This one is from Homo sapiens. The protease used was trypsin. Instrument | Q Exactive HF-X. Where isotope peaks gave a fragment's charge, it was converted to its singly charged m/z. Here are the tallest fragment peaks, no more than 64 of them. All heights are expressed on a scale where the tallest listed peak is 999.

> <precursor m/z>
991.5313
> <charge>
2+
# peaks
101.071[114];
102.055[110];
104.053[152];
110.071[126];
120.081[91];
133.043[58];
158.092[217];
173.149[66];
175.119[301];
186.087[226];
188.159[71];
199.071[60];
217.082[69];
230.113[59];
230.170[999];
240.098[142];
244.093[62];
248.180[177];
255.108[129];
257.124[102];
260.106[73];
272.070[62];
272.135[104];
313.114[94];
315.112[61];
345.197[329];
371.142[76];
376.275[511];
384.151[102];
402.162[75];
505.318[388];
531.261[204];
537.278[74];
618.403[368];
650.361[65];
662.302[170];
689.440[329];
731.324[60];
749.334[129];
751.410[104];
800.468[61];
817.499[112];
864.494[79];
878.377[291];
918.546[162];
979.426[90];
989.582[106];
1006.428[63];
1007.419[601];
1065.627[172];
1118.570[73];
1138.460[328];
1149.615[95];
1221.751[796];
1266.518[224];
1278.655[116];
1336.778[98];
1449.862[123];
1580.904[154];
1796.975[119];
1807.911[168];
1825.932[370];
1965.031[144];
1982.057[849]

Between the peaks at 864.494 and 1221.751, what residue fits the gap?
Observed difference: 357.257. Matching residue: lysine (K) with a TMT 6/10/11-plex tag. Residue mass: 357.258.

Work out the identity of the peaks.
102.055 [Imm-E]; 104.053 [Imm-M]; 120.081 [Imm-F]; 158.092 [a2]; 175.119 [y1]; 186.087 [b2]; 230.170 [whole tag]; 255.108 [b3-18]; 272.135 [y2-17]; 384.151 [b4-18]; 402.162 [b4]; 537.278 [y4]; 650.361 [y5]; 751.410 [y6]; 864.494 [y7]; 1118.570 [b8]; 1221.751 [y8]; 1336.778 [y9]; 1449.862 [y10]; 1580.904 [y11]; 1796.975 [y13]; 1982.057 [prec]

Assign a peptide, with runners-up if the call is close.
NASEMIDK(+229.16)LTLTFNR, 99%

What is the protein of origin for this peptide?
ATP synthase F(1) complex subunit gamma, mitochondrial (ATP5F1C, P36542), residues 263 to 277.

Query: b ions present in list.
b2, b4 and b8.